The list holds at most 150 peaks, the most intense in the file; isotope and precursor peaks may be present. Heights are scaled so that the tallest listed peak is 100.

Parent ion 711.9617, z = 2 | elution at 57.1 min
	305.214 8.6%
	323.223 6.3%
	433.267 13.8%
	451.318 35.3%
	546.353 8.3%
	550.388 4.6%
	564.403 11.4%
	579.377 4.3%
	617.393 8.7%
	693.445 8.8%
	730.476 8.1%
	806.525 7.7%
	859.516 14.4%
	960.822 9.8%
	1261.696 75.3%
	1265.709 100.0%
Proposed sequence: (+304.21)-QLAIELK(+304.21)
How sure: firm
Matched intensity: 38%
Bonds covered: 6 of 6
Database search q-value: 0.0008
Source protein: Serine/threonine-protein kinase N1 (PKN1, Q16512)
Matched peaks: 305.214 cleaved tag, 433.267 b_1, 451.318 y_1, 546.353 b_2, 564.403 y_2, 617.393 b_3, 693.445 y_3, 730.476 b_4, 806.525 y_4, 859.516 b_5

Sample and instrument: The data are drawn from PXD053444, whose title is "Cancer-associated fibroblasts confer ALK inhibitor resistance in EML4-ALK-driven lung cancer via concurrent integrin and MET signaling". The material is from Homo sapiens. Sample conditions: run type: fraction series; extract: whole proteome (no phospho-enrichment); tmt channels: vehicle (DMSO) or ALK inhibitor (AL1), monoculture or coculture with fibroblasts, 4 replicates each; fraction: 19. Digestion of the proteins employed trypsin. Note that the instrument was Q Exactive.